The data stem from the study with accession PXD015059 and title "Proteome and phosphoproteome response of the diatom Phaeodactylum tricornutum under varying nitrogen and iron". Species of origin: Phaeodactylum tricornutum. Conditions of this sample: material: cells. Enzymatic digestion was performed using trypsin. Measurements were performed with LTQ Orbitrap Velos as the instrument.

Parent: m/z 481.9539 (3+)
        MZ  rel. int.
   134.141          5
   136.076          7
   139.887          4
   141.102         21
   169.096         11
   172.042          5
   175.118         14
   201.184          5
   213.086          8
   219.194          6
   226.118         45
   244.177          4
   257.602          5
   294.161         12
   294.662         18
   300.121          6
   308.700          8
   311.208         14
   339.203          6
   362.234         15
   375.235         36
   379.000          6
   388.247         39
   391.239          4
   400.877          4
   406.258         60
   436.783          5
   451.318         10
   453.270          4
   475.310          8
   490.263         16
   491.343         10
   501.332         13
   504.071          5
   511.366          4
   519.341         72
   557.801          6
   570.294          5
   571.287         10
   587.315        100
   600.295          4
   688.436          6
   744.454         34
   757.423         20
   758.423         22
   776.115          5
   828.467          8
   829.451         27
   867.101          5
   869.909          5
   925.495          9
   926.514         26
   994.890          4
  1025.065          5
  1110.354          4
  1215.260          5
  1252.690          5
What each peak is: int PA-CO 141.102; int PA 169.096; y1 175.118; int PD 213.086; int PAG 226.118; y5++ 294.161; int PDS 300.121; int IPAG 339.203; y3 375.235; b1 406.258; y4 490.263; a2 491.343; b2-H2O 501.332; b2 519.341; y5-NH3 570.294; y5 587.315; b5 744.454; y7 757.423; y8 828.467; y9 925.495
Plausible peptides:
1) (itraq8)-TIPAGIPDSLR, very strong
PTMs: an iTRAQ 8-plex tag on the N-terminus
Theoretical neutral mass: 1442.8400 Da
Precursor error: -0.1 ppm
Matched intensity: 61%
Cleavages seen: 9 of 10
Source protein: Uncharacterized protein (PTTT1_LOCUS42835, A0A8J9X8H9)
Position in protein: 2-12
Species: Phaeodactylum tricornutum